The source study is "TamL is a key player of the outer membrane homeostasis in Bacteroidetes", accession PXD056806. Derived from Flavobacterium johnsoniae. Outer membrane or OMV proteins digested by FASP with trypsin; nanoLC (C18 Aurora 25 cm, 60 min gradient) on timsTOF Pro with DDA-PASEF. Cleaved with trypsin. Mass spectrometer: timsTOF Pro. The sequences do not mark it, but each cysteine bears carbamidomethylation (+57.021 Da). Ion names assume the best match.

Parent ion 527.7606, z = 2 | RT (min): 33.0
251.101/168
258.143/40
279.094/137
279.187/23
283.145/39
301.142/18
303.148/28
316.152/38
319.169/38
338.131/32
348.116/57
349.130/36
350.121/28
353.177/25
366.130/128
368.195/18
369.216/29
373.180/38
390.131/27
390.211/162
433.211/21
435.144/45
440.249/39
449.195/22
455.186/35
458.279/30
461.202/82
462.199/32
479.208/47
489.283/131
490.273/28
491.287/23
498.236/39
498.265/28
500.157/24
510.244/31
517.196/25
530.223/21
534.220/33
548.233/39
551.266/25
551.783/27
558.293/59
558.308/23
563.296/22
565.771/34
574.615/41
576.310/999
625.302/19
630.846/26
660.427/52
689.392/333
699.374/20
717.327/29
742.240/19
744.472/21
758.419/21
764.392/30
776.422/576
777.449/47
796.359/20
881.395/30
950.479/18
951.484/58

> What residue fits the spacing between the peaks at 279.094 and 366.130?
The distance between the peaks is 87.036, which fits the residue mass of serine (S), 87.032.

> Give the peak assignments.
251.101 (a2), 258.143 (internal SVA), 279.094 (b2), 319.169 (y3), 338.131 (a3), 348.116 (b3-H2O), 366.130 (b3), 373.180 (y4-NH3), 390.211 (y4), 461.202 (b4-H2O), 479.208 (b4), 489.283 (y5), 548.233 (b5-H2O), 558.293 (y6-H2O), 576.310 (y6), 689.392 (y7), 758.419 (y8-H2O), 776.422 (y8)

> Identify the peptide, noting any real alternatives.
- DYSISVASGR, almost certain

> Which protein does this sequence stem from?
SprB (sprB, A1E5U5), residues 3677 to 3686.